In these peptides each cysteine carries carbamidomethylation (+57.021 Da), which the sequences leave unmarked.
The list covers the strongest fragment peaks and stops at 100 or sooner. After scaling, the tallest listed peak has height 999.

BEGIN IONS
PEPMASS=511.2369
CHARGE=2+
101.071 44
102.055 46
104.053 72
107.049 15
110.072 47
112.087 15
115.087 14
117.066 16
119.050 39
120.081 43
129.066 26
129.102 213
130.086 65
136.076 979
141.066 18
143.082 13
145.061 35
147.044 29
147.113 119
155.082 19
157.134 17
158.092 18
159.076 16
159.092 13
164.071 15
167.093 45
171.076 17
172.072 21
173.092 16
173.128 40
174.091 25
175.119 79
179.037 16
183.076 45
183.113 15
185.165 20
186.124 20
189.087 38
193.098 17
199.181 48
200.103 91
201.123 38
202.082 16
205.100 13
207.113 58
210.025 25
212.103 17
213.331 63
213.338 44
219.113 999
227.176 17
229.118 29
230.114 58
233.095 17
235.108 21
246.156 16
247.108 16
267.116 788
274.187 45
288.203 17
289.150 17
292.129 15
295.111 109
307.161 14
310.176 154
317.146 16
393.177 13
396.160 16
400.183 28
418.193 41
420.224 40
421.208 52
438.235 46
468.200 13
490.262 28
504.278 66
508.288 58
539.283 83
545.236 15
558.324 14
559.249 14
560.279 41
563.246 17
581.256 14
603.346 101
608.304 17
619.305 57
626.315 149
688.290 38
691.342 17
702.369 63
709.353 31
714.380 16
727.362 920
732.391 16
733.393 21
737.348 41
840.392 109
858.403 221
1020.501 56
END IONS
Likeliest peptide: YMTSTQYK
Chance of being right: 0.99
Explained intensity: 59% | Backbone bonds with an ion: 7 of 7 | Precursor neutral mass: 1020.459 Da
Identified fragments: immonium Q (101.071), immonium M (104.053), y1-H2O (129.102), y1-NH3 (130.086), immonium Y (136.076), y1 (147.113), internal TS-H2O (171.076), internal TS (189.087), internal MT-CO (205.100), internal TQ-H2O (212.103), internal TQ (230.114), internal MT (233.095), a2 (267.116), internal QY (292.129), b2 (295.111), y2 (310.176), internal STQ (317.146), internal TQY (393.177), b3 (396.160), internal TSTQ (418.193), y3-H2O (420.224), y3-NH3 (421.208), y3 (438.235), y4 (539.283), y5-H2O (608.304), y5 (626.315), y6-H2O (709.353), y6 (727.362), y7-H2O (840.392), y7 (858.403)

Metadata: In terms of species, the sample is from Nicotiana benthamiana. Sample conditions: material: leaf; extract: streptavidin-enriched biotinylated proteins; treatment: biotin labelling; method: Q Exactive HF, top7; pooled peak list. Protease: trypsin. Peaks come from MaxQuant's processed lists, in which most multiply charged fragments are given as 1+.